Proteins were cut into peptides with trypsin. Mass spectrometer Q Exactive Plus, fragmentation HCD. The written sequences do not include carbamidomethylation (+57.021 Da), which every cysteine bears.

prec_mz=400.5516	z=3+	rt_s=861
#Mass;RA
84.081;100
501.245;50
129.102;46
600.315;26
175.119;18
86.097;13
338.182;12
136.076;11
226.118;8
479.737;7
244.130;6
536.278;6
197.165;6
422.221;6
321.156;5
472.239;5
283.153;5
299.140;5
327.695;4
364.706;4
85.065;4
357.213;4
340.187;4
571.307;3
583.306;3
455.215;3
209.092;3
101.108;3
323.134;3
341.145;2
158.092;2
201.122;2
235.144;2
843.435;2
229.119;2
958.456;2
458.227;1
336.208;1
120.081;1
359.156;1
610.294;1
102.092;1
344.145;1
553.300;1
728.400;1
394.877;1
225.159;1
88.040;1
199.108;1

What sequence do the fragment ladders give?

With a charge of 3+, the precursor at m/z 400.5516 amounts to 1198.633 Da as a neutral molecule.

y series read C-terminus first; origin at water plus a proton (19.018):
y1 175.119: +156.101 = R
y2 338.182: +163.063 = Y
y3 501.245: +163.063 = Y
y4 600.315: +99.070 = V
y6 843.435: +243.120 = a gap that fits D + K, or G + W, or R + S (order open)
y7 958.456: +115.021 = D
Whole peptide (MH+) minus the last y ion: 241.18 = a gap that fits K + L/I (order open)

Stepping through the b ions from the N-terminus, beginning from a proton (1.007):
b 357.213: +356.206 = a gap that this step does not resolve
b 472.239: +115.026 = D

Joining the ladders at b 472.239 and y 600.315: 128.09 = K

Partial sequence: [241.18]DDKVYYR.

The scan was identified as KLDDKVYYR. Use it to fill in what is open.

KL weighs 241.179, for the gap of 241.18.
Whole peptide: calculated 1198.635 Da, measured 1198.633.

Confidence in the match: 99%
Labelled peaks: 175.12 -> y1; 338.18 -> y2; 501.25 -> y3; 600.32 -> y4; 364.71 -> y5++; 843.44 -> y6; 422.22 -> y6++; 958.46 -> y7; 479.74 -> y7++; 536.28 -> y8++; 357.21 -> b3; 472.24 -> b4; 158.09 -> y1-NH3; 321.16 -> y2-NH3; 225.16 -> b2-NH3; 340.19 -> b3-NH3; 455.22 -> b4-NH3; 583.31 -> b5-NH3; 101.11 -> a1; 394.88 -> p-NH3+++; 201.12 -> internal LD-CO; 229.12 -> internal LD; 244.13 -> internal DK; 344.15 -> internal LDD; 359.16 -> internal DDK; 458.23 -> internal DDKV; 84.08 -> Imm-K-NH3; 86.10 -> Imm-L/I; 88.04 -> Imm-D; 136.08 -> Imm-Y